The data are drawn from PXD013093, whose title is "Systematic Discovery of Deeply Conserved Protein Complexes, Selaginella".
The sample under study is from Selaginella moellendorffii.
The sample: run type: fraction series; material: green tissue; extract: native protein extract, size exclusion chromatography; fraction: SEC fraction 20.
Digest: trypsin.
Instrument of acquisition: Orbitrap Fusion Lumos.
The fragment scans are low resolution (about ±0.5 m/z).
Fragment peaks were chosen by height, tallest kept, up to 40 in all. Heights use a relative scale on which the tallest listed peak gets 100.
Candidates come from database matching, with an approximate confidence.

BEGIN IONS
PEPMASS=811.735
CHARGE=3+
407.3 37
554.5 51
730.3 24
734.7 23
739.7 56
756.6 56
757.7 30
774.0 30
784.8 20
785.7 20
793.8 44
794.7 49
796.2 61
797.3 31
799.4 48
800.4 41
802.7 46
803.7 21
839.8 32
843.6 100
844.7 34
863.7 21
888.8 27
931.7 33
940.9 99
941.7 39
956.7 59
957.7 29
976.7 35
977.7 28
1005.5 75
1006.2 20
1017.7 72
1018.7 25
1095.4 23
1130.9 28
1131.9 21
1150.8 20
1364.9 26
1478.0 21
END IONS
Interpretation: MLVYQDLLSGDELLSDSFPYK
Chance of being right: 90%
Mods: none | Elemental formula: C111H169N23O36S | Theoretical neutral mass: 2432.1821 Da | Share of listed intensity explained: 53% | Cleavages seen: 9 of 20 | Organism: Selaginella moellendorffii
Fragment annotation: y(7) (843.6); b(17)^2+ (940.9); b(14)^2+ (796.2); y(8) (956.7); b(13)^2+ (739.7); y(6) (756.6); y(4) (554.5); y(3) (407.3); b(8) (976.7); y(7) isotope (844.7); b(17)-H2O^2+ (931.7); b(15)^2+ (839.8); y(6) isotope (757.7); y(8) isotope (957.7); b(8) isotope (977.7); b(12) (1364.9); y(19)^2+ (1095.4); b(7) (863.7); b(13) (1478.0)